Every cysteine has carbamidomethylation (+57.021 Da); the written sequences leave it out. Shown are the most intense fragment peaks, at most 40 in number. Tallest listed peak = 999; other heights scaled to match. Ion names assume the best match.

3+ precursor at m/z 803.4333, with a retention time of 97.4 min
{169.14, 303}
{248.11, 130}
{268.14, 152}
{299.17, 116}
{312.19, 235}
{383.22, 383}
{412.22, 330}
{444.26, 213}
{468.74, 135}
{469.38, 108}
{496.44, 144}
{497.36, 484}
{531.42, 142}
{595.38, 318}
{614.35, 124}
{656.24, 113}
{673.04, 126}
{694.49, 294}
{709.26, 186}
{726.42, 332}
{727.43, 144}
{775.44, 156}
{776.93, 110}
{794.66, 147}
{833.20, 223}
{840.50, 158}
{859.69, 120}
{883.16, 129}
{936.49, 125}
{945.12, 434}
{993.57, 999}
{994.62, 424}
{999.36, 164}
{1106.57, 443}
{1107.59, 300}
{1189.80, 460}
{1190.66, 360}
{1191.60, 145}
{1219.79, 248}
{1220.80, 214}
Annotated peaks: y2 at 248.11; y4 at 444.26; y5 at 531.42; y6 at 694.49; y11 at 1189.80; y11^2 at 595.38; b6 at 726.42; b7^2 at 412.22; b8 at 936.49; b8^2 at 468.74; b10 at 1106.57; b11 at 1219.79; y16-18^2 at 833.20; a3 at 383.22; b9^2 or y9^2 at 497.36; y9 or b9 at 993.57; b6+i at 727.43; b10+i at 1107.59; y11+i at 1190.66; b11+i at 1220.80
Match: [Carbamyl]-NRPEDAPIGLIPVDALYSPVTK
Conf.: tentative

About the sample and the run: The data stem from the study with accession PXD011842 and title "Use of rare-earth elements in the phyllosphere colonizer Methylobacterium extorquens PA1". The sample under study is from Methylorubrum extorquens PA1. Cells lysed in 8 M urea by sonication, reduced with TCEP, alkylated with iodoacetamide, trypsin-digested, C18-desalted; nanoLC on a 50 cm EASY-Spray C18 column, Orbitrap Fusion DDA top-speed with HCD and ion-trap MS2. Conditions of this sample: strain: PA1; material: bacterial cells. The digesting enzyme was trypsin. Acquired on Orbitrap Fusion with HCD. Low-resolution MS/MS; allow 0.5 m/z on fragment masses.